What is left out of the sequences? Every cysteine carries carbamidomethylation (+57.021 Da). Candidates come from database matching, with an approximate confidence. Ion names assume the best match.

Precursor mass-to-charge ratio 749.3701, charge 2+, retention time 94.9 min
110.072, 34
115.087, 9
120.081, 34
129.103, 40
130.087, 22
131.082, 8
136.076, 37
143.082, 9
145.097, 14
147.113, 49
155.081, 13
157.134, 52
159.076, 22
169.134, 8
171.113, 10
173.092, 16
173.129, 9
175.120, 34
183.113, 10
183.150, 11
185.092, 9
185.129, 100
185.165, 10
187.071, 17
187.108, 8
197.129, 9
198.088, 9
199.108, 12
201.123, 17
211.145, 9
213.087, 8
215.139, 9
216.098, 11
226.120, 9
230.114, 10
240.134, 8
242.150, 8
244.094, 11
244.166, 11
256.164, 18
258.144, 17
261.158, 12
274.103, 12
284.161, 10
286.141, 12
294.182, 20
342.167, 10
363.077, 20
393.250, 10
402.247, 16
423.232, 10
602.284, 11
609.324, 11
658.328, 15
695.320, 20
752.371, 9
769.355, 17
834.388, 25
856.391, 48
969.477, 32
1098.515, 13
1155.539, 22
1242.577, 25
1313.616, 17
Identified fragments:
147.113 → y1 +K
294.182 → y2 +F
393.250 → y3 +V
609.324 → y5 +SE
769.355 → y6 +C
856.391 → y7 +S
969.477 → y8 +L
1098.515 → y9 +E
1155.539 → y10 +G
1242.577 → y11 +S
1313.616 → y12 +A
185.129 → b2 +LA
256.164 → b3 +A
129.103 → y1-H2O
130.087 → y1-NH3
157.134 → a2
115.087 → internal AA-CO
131.082 → internal AS-CO
143.082 → internal AA
159.076 → internal AS
173.129 → internal LS-CO
183.113 → internal LS-H2O
187.071 → internal GE
198.088 → internal ASG-H2O
201.123 → internal LS
216.098 → internal ASG
230.114 → internal AAS
274.103 → internal SGE
120.081 → immonium F
Best hit: LAASGELSCSEVFK
Chance of being right: 99%
Alternatives: none close
Mods: only the fixed ones
Elemental formula: C64H104N16O23S
Theoretical neutral mass: 1496.7181 Da
Precursor mass error: +5.0 ppm
Explained intensity: 58%
Bonds covered: 11 of 13
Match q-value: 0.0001

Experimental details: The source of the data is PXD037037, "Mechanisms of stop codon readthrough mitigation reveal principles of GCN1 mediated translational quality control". The study covers Caenorhabditis elegans and Homo sapiens. The proteins underwent trypsin digestion. Note that the data were acquired on Q Exactive HF with HCD fragmentation.